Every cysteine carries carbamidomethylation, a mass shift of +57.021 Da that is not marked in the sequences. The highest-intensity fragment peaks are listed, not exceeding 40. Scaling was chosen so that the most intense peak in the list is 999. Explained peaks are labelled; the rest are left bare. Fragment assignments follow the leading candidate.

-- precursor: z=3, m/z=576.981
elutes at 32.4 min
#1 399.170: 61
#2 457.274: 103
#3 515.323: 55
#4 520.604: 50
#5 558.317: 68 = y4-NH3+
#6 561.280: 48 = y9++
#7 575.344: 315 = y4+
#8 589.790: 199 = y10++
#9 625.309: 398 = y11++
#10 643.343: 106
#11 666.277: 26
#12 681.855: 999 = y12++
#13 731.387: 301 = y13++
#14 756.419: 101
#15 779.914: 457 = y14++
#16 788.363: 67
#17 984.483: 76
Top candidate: AVPVLAGVCATDPFRR (90%)
PTMs: only the fixed ones | Explained intensity: 81% | Cleavages seen: 7 of 15 | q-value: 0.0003 | Measured neutral mass: 1727.921 Da

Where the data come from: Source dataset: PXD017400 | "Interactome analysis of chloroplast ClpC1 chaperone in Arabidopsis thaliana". Organism of origin: Arabidopsis thaliana. The proteins had been digested by trypsin. The data come from Q Exactive.